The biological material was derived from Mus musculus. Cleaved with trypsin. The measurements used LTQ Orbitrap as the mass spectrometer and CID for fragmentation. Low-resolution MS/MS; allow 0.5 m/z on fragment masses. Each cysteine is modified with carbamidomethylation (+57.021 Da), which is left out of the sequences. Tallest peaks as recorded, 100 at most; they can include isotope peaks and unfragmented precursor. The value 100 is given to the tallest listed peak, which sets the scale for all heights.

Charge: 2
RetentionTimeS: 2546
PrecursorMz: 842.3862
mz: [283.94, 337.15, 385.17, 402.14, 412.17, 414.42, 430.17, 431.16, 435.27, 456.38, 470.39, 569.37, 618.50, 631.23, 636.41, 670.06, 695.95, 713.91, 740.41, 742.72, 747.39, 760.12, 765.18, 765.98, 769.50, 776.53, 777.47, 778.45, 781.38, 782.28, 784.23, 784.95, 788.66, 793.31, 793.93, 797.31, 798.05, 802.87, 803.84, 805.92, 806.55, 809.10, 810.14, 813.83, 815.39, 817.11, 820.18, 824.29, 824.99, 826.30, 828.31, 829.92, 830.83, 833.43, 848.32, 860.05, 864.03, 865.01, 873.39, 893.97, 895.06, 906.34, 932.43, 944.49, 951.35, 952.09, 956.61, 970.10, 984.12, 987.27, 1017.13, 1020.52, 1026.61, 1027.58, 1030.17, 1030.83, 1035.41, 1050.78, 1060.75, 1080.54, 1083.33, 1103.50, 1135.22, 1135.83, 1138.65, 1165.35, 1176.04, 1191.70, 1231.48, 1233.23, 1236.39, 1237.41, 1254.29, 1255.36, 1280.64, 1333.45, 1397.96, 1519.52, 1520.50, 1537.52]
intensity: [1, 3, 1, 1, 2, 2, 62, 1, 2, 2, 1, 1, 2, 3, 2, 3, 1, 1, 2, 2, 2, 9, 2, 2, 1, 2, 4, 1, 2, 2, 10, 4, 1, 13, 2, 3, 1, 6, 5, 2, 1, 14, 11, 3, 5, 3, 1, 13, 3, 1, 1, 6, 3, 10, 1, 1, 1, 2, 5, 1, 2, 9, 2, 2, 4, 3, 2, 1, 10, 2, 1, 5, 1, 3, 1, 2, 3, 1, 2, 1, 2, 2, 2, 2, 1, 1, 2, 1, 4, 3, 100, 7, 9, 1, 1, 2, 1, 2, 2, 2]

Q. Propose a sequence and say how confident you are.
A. ERS[+79.9663]PVELFTDPGEK [98%]

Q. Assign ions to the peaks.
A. y4-H2O 412.17; y4 430.17; y4+i 431.16; b5-H2O 631.23; b6-H2O 760.12; y7 or b7-H3PO4 793.31; prec-H2O(2+) 833.43; b7-H2O 873.39; y8 906.34; y9 1035.41; y11 1231.48; b10-H2O 1236.39; b10 1254.29; b10+i 1255.36

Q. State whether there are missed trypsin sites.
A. No cut occurred after R2, so the count is 1.

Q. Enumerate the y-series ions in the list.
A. y4, y8, y9 and y11.